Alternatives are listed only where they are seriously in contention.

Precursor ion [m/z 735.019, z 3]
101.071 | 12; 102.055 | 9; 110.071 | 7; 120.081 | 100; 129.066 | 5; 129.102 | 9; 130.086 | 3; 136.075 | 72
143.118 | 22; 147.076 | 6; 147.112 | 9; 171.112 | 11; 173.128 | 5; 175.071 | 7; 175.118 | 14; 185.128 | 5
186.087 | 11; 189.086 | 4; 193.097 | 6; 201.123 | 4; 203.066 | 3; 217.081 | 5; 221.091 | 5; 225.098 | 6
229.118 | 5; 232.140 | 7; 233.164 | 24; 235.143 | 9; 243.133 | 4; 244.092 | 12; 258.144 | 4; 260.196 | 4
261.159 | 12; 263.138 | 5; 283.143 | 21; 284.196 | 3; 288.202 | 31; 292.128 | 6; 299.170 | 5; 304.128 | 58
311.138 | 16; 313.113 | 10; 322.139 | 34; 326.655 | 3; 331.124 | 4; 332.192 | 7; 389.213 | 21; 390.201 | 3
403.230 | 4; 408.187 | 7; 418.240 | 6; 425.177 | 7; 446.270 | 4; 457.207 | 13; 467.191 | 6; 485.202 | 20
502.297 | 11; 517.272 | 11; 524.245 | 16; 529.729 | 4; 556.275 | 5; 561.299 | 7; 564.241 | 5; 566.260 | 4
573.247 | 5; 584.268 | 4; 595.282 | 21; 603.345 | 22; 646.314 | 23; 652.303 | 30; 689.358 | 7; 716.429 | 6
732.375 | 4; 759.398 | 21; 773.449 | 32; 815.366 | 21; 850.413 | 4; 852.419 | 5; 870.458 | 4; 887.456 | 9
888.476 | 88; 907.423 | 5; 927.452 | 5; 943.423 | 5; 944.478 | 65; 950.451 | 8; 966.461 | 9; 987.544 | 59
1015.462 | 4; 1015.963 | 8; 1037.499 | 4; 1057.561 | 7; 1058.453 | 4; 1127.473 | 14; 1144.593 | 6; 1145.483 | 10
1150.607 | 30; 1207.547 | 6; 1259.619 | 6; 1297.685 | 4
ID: HSAEVAGYQDSIGQLENDLR isolated at M+1 (fairly confident)
PTMs: none; Formula: C92H144N28O35; Calculated monoisotopic mass: 2201.0349 Da; Bonds covered: 17 of 19; From protein: Alpha-internexin (INA, Q16352); Organism: Homo sapiens; Residues the ladder does not order: H1-S2, A3-E4
Annotated peaks:
y1: 175.118
y2: 288.202
y3: 403.230
y4: 517.272
y5: 646.314
y6: 759.398
y7: 887.456
y8: 944.478
y9: 1057.561
y10: 1144.593
y11: 1259.619
b2: 225.098
b4: 425.177
b5: 524.245
b6: 595.282
b7: 652.303
b7++: 326.655
b8: 815.366
b8++: 408.187
b9: 943.423
b10: 1058.453
b10++: 529.729
b11: 1145.483
b11++: 573.247
y8-NH3: 927.452
b11-H2O: 1127.473
b11-H2O++: 564.241
int. SIG: 258.144
int. AGY: 292.128
int. IGQ: 299.170
int. QDS-H2O: 313.113
int. QDS: 331.124
immonium Q: 101.071
immonium E: 102.055
immonium H: 110.071
immonium Y: 136.075

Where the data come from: Sample species: Homo sapiens. Experimental condition: method: strong cation exchange fractionation; extract: strong cation exchange peptide fraction; fraction: SCX fraction 4. The peptides come from proteins digested with trypsin. Fragmentation was done with HCD.